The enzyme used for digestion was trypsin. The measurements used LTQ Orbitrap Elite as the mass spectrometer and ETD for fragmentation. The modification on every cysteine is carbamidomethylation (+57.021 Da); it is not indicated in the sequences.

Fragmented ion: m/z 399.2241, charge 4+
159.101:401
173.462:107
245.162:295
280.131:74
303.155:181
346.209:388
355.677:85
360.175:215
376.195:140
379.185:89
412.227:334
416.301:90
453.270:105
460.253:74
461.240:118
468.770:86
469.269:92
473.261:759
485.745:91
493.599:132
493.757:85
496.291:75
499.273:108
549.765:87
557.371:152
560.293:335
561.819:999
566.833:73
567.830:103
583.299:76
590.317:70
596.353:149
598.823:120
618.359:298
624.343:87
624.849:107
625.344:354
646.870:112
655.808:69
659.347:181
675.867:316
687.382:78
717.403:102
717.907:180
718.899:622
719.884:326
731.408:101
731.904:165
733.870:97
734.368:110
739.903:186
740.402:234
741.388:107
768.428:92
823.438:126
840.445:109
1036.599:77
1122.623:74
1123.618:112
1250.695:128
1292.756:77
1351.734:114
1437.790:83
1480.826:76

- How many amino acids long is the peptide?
  Residues: 15.

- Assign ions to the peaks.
  y4 (376.195) | z1 +R (159.101) | z3 +SG (303.155) | z4 +G (360.175) | z5 +L (473.261) | z6 +S (560.293) | z11^2 (567.830) | z12^2 +D (625.344) | z13^2 +T (675.867) | z14^2 +Q (739.903) | z14^3 (493.599) | c2 +VQ (245.162) | c3 +T (346.209) | c4 +D (461.240) | c7 +KPH (823.438) | c7^2 (412.227) | c8^2 +L (468.770) | c10 +VS (1122.623) | c10^2 (561.819) | c11^2 +L (618.359) | c12 +G (1292.756) | c12^2 (646.870) | c14^2 +SG (718.899) | z12+H (1250.695) | z13+H (1351.734) | c8^2 13C (469.269) | z14^2 13C (740.402)

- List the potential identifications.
  VQTDKPHLVSLGSGR (confident, 99%)

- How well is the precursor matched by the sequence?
  With a calculated m/z of 399.2231, the error comes to +2.4 ppm.

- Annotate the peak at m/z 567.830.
  m/z 567.830 is labelled z11^2, which refers to the last 11 residues (KPHLVSLGSGR), charge 2+.